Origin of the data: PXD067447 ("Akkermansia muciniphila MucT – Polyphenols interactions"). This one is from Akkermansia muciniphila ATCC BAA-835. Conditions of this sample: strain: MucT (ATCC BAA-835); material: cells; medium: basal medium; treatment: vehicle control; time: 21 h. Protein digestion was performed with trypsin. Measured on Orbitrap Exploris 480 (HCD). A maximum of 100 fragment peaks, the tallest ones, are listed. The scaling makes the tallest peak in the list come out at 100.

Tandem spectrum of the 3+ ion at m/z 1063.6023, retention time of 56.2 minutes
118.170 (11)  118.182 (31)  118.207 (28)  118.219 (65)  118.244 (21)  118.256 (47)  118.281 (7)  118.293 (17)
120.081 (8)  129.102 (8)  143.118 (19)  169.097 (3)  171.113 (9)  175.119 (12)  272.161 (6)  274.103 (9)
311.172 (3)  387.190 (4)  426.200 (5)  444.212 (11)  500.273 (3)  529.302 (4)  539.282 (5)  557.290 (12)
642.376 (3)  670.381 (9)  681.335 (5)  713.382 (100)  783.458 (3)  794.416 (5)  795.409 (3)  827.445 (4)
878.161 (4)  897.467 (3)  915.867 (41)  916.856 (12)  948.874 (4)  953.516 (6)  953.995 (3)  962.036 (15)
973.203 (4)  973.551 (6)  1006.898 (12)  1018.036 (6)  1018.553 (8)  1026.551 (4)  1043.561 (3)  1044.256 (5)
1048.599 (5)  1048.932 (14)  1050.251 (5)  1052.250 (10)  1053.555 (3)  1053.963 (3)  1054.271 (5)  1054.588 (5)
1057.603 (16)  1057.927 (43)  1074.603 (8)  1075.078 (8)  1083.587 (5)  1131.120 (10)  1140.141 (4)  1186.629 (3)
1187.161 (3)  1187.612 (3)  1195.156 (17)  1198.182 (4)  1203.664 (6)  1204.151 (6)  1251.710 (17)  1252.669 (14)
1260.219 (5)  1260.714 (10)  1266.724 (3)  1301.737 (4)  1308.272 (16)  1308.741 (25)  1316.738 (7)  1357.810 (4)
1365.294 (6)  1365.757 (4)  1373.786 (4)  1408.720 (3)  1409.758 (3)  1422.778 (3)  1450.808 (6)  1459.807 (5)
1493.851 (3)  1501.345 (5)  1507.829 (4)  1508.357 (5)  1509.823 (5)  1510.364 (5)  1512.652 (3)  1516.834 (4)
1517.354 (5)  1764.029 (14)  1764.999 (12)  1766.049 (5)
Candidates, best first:
#1 GITGDILLQLLELRLDNVVYRLGFSNTR (prob. 0.90)
Chemical formula: C143H238N40O42
Monoisotopic mass: 3187.7717 Da
Precursor error: +4.2 ppm
Matched intensity: 45%
Bond coverage: 13 of 27
Neutral mass: 3187.785 Da
Stretches of unproven order: G1-I2, G4-D5, Q9-L11, L13-R14, L15-D16, N17-R21, G23-T27
Ions assigned: 120.081: Imm-F; 143.118: a2+; 171.113: b2+; 175.119: y1+; 272.161: b3+; 274.103: internal-TGD; 311.172: b4-H2O+; 387.190: internal-ITGD; 426.200: b5-H2O+; 444.212: b5+; 529.302: a6+; 539.282: b6-H2O+; 557.290: b6+; 670.381: b7+; 681.335: y6+; 713.382: y12++; 783.458: b8+; 794.416: y7+; 827.445: y14++; 953.516: y16-NH3++; 962.036: y16++; 1006.898: y26+++; 1018.036: y17-NH3++; 1026.551: y17++; 1057.603: precursor-H2O+++; 1057.927: precursor-NH3+++; 1074.603: y18-NH3++; 1131.120: y19-NH3++; 1195.156: y20-NH3++; 1198.182: b21++; 1203.664: y20++; 1251.710: y21-NH3++; 1260.219: y21++; 1260.714: y21++ iso1; 1266.724: b12+; 1316.738: y22++; 1408.720: y12-NH3+; 1450.808: y25-NH3++; 1501.345: y26-NH3++; 1507.829: b27++; 1509.823: y26++; 1764.029: b16+